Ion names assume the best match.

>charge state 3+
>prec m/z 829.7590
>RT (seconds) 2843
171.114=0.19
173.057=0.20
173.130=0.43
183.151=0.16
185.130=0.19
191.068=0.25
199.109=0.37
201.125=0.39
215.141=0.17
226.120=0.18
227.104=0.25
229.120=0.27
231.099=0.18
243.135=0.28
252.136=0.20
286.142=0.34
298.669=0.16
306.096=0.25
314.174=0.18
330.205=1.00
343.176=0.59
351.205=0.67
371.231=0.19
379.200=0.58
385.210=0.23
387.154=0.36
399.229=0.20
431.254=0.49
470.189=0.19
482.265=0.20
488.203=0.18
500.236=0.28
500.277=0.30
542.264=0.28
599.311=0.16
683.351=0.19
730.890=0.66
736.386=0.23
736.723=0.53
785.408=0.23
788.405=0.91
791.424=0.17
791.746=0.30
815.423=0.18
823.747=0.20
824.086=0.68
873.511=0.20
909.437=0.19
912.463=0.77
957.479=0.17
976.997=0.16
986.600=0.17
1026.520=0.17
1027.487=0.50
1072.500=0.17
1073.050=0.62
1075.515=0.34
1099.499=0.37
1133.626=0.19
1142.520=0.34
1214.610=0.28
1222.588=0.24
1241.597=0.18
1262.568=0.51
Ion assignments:
b5^2	298.669
b3	343.176
y5	683.351
b13^2	730.890
b14^2	788.405
parent-H2O^3	823.747
parent-NH3^3	824.086
y7	912.463
y8	1027.487
y18^2	1073.050
y9	1142.520
y10	1241.597
Interpretation: RGEPRFIAVGYVDDTQFVRFD
Match confidence: probable
PTMs: none; Theoretical neutral mass: 2486.2343 Da; Matched intensity: 28%; Bond coverage: 7 of 20; From protein: HLA class I histocompatibility antigen, A alpha chain (HLA-A, P04439); Residues: 41-61; Observed mass: 2486.255 Da; Residues whose order the peaks leave open: R1-E3, P4-R5, F6-Y11, T15-Q16, F17-D21

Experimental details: The biological material was derived from Homo sapiens. Sample details: strain: Karpas-1106P; material: cells (cell line); health: primary mediastinal large B-cell lymphoma; extract: HLA class-I bound peptides (W6/32 immunopurification). Digestion protocol: none (no protease). The measurements used Q Exactive as the mass spectrometer and HCD for fragmentation.